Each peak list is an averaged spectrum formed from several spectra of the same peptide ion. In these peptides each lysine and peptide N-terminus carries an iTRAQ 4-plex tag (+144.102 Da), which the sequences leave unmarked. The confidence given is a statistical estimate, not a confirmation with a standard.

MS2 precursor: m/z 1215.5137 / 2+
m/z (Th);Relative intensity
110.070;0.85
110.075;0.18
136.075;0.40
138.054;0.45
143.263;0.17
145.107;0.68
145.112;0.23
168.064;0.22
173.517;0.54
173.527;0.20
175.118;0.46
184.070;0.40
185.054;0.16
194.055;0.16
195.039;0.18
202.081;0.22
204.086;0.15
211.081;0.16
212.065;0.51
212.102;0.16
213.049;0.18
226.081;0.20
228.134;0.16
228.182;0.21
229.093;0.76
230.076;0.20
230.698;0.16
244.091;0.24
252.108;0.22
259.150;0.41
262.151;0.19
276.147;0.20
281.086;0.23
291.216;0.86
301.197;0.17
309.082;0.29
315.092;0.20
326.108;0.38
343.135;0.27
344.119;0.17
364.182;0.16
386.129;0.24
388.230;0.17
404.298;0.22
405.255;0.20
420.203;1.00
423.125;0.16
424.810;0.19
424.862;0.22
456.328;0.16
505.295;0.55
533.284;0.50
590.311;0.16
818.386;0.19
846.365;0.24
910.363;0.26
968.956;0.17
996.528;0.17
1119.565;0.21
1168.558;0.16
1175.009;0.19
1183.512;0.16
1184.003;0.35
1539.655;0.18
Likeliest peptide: MSGIGNNMDDNNISGENNM[Oxidation]SR
P(correct): 75%
Close rivals: MSGIGNNM[Oxidation]DDNNISGENNMSR 15%
Matched peaks (best match): intact tag = 145.107, y1 = 175.118, y2 = 262.151, b1 = 276.147, b3 = 420.203, a4 = 505.295, b4 = 533.284, b5 = 590.311, b7 = 818.386, y8-CH4SO = 846.365, y8 = 910.363, parent-CH4SO^2 = 1183.512, parent-CH4SO^2+i = 1184.003

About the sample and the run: The sample is from Plasmodium falciparum. For these spectra the fragmentation method was HCD.